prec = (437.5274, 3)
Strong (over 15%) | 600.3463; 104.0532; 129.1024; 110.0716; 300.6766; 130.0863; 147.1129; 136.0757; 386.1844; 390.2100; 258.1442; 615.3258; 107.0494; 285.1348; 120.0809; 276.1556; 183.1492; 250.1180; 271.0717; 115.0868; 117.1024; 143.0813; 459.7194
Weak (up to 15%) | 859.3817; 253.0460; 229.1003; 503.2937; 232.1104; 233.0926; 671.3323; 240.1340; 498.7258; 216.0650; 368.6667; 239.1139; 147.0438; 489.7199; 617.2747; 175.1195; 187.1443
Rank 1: NYDFHQTEEK [0.90]
Chemical formula: C57H79N15O21 | Bonds covered: 4 of 9 | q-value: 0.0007 | Order taken from the database: N1-D3, H5-E8
Marked peaks: 147.1129 (y1); 276.1556 (y2); 386.1844 (y6 2+); 459.7194 (y7 2+); 129.1024 (y1-H2O); 130.0863 (y1-NH3); 258.1442 (y2-H2O); 617.2747 (y5-NH3); 250.1180 (a2); 110.0716 (Imm-H); 120.0809 (Imm-F); 136.0757 (Imm-Y)

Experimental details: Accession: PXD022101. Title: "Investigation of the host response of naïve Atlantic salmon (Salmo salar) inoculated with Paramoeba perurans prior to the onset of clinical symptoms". Organism of origin: Salmo salar. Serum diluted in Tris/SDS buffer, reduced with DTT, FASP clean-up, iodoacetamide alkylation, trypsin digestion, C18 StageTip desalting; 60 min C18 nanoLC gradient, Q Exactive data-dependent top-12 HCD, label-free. The sample: material: blood serum. Digestion was done with trypsin. MS2 spectra: HCD, acquired on Q Exactive.